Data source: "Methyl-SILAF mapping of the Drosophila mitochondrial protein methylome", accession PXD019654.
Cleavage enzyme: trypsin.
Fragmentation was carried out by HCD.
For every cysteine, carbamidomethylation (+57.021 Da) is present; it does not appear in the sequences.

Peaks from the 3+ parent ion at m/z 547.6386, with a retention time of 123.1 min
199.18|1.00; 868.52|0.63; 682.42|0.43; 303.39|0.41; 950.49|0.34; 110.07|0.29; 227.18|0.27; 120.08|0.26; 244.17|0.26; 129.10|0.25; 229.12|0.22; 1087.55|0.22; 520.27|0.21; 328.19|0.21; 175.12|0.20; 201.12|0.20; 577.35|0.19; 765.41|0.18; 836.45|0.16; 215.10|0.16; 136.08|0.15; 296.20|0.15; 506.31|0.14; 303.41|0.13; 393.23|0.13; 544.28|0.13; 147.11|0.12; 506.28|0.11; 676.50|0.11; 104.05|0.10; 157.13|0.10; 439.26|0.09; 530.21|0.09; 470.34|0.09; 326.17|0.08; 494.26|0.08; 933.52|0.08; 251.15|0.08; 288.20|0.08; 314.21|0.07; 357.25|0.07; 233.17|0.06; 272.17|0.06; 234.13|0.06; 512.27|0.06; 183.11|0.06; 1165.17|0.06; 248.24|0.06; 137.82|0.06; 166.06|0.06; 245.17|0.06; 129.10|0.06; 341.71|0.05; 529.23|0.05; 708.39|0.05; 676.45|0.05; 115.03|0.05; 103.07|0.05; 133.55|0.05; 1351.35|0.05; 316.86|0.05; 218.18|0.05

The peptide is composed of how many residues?
Peptide length = 15 residues.

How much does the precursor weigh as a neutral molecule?
1639.894 Da. Working: subtract the proton mass 1.00728 from the m/z, then multiply by 3.

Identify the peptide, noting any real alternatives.
IDVLIHNAGMALAFR (confidence 99%)

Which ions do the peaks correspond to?
104.05 [imm(M)], 110.07 [imm(H)], 120.08 [imm(F)], 175.12 [y1], 201.12 [a2], 229.12 [b2], 328.19 [b3], 393.23 [y3], 506.31 [y4], 544.28 [y10²⁺], 577.35 [y5], 708.39 [y6], 765.41 [y7], 836.45 [y8], 933.52 [b9], 950.49 [y9], 1087.55 [y10]